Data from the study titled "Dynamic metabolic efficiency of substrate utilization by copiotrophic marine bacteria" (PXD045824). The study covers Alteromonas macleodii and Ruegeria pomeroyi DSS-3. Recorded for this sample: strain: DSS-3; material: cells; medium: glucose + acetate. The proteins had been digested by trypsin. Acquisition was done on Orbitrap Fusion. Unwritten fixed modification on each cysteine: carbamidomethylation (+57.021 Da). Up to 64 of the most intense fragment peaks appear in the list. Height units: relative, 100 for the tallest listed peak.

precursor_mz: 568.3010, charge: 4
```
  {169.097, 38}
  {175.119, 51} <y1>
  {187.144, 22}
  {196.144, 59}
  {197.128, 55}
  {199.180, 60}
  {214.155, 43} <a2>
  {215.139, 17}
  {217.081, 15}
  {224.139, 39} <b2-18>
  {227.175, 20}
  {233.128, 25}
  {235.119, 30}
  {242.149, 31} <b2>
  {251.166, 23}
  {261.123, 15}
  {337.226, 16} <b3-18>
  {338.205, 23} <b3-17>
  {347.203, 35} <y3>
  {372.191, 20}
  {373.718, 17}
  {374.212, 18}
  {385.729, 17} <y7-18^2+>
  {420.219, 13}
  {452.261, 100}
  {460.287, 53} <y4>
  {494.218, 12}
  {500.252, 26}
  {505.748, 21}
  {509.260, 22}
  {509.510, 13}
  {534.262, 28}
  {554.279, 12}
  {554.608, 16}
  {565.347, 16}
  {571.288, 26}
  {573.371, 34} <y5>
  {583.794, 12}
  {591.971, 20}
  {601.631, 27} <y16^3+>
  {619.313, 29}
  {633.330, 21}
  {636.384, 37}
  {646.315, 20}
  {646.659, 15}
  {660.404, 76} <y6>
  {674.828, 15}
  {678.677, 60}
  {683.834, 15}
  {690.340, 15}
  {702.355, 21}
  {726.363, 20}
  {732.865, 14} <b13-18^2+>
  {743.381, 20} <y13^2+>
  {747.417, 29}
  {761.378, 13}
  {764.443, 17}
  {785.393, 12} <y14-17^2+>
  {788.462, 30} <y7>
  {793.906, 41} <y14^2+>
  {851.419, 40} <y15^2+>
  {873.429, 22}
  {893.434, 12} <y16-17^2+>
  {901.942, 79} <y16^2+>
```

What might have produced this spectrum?
QLLITDTTMRDGHQSLLATR [firm, 99%]

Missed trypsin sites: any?
Uncut after R10; total 1.

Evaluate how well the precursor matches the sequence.
-4.4 ppm, based on a calculated m/z of 568.3035.

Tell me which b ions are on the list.
b2.